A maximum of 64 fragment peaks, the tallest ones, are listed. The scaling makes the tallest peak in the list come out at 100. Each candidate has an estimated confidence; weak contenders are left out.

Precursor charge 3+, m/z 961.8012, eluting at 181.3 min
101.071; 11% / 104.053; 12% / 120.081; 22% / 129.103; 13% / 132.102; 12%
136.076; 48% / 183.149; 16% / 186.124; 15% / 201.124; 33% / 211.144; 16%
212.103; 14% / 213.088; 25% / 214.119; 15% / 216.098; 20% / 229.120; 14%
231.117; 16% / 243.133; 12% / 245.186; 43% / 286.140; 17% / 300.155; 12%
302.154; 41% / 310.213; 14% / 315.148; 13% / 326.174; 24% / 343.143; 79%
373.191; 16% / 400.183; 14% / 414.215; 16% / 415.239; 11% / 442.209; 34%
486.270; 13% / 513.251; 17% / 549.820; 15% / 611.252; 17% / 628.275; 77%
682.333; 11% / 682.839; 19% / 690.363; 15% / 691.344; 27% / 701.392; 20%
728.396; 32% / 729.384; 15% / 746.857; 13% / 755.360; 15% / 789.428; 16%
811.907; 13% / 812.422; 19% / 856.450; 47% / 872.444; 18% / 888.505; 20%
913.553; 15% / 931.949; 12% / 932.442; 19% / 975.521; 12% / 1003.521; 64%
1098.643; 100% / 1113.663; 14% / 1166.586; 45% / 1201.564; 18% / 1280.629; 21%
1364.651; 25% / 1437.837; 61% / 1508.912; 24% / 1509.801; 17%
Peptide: TLRDIEQFYNTQIEEMPMNVADLI, high
Elemental formula: C126H199N31O42S2 | Calculated monoisotopic mass: 2882.3830 Da | Precursor mass error: -0.4 ppm | Explained intensity: 53% | Backbone bonds with an ion: 13 of 23 | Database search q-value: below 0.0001 | Protein: RNA helicase (DPMN_140832, A0A9D4G8B3) | Residues: 386-409 | Observed mass: 2882.382 Da
Peak labels:
101.071; 11% imm(Q) / 104.053; 12% imm(M) / 120.081; 22% imm(F) / 129.103; 13% n/a / 132.102; 12% y1+
136.076; 48% imm(Y) / 183.149; 16% n/a / 186.124; 15% b3++ / 201.124; 33% n/a / 211.144; 16% n/a
212.103; 14% n/a / 213.088; 25% n/a / 214.119; 15% n/a / 216.098; 20% n/a / 229.120; 14% n/a
231.117; 16% n/a / 243.133; 12% n/a / 245.186; 43% y2+ / 286.140; 17% VAD internal / 300.155; 12% ADL internal
302.154; 41% n/a / 310.213; 14% n/a / 315.148; 13% n/a / 326.174; 24% n/a / 343.143; 79% PMN internal
373.191; 16% n/a / 400.183; 14% NVAD internal / 414.215; 16% n/a / 415.239; 11% n/a / 442.209; 34% PMNV internal
486.270; 13% b4+ / 513.251; 17% PMNVA internal / 549.820; 15% n/a / 611.252; 17% n/a / 628.275; 77% PMNVAD internal
682.333; 11% b11-H2O++ / 682.839; 19% b11-NH3++ / 690.363; 15% n/a / 691.344; 27% b11++ / 701.392; 20% n/a
728.396; 32% b6+ / 729.384; 15% n/a / 746.857; 13% b12-NH3++ / 755.360; 15% b12++ / 789.428; 16% n/a
811.907; 13% b13++ / 812.422; 19% n/a / 856.450; 47% b7+ / 872.444; 18% y8+ / 888.505; 20% n/a
913.553; 15% n/a / 931.949; 12% b15-H2O++ / 932.442; 19% b15-NH3++ / 975.521; 12% a8+ / 1003.521; 64% b8+
1098.643; 100% n/a / 1113.663; 14% n/a / 1166.586; 45% b9+ / 1201.564; 18% n/a / 1280.629; 21% b10+
1364.651; 25% b11-NH3+ / 1437.837; 61% n/a / 1508.912; 24% n/a / 1509.801; 17% n/a
Likely also present: MVAIAPNLTVLVGELVGAR (2+), giving 231.12 -> b2+; 302.15 -> b3+; 415.24 -> b4+; 701.39 -> y7+; 913.55 -> y9+; 1113.66 -> y11+; 1437.84 -> y14+

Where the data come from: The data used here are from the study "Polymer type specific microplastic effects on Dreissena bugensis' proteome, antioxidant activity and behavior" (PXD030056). The biological source of the sample is Dreissena rostriformis bugensis. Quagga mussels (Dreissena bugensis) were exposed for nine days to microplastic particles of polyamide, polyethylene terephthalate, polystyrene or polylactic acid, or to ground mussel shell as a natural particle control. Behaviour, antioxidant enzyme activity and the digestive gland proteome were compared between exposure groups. Proteins were digested with trypsin. Acquisition instrument: Q Exactive HF-X.